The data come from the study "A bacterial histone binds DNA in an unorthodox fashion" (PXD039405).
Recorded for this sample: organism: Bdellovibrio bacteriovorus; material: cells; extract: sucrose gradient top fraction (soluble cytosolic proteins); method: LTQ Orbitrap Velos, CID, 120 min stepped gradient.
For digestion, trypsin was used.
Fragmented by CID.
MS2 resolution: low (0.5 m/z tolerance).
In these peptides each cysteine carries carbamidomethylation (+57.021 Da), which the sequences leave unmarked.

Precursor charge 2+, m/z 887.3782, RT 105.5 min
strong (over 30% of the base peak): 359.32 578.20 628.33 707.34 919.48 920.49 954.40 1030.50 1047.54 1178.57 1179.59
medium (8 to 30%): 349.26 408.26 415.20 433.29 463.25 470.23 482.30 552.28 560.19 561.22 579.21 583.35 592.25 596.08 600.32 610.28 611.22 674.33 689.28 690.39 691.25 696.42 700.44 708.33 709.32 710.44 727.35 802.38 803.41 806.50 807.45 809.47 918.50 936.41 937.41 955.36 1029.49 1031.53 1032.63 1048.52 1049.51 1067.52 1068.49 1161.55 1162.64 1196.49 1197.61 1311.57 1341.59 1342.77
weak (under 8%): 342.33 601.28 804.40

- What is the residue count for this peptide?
  Its length is 15 residues.

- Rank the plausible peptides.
  TSDEYMQVLEDNSDK
Confidence: 99%

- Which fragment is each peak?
  707.34 = y6, 919.48 = y8, 1178.57 = y10, 1047.54 = y9, 578.20 = y5 or b5-H2O, 1179.59 = y10 13C, 954.40 = b8, 1030.50 = y9-NH3, 920.49 = y8 13C, 1048.52 = y9 13C, 936.41 = b8-H2O, 1196.49 = b10, 1067.52 = b9, 1341.59 = y11, 1342.77 = y11 13C, 709.32 = b6-H2O, 708.33 = y6 13C, 955.36 = b8 13C, 463.25 = y4, 803.41 = y7-NH3, 802.38 = y7-H2O, 689.28 = y6-H2O, 727.35 = b6, 1031.53 = y9-NH3 13C, 1197.61 = b10 13C, 1068.49 = b9 13C, 561.22 = y5-NH3, 1161.55 = y10-NH3, 710.44 = b6-H2O 13C, 1311.57 = b11, 433.29 = b4, 349.26 = y3, 1029.49 = y9-H2O, 415.20 = b4-H2O, 1162.64 = y10-NH3 13C, 804.40 = y7-NH3 13C

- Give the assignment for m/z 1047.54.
  m/z 1047.54, ion y9, the last 9 residues (QVLEDNSDK), charge 1+.

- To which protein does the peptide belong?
  Lipoprotein (B9G79_03730, A0A1Z3N5Q1, Bdellovibrio bacteriovorus), residues 31 to 45.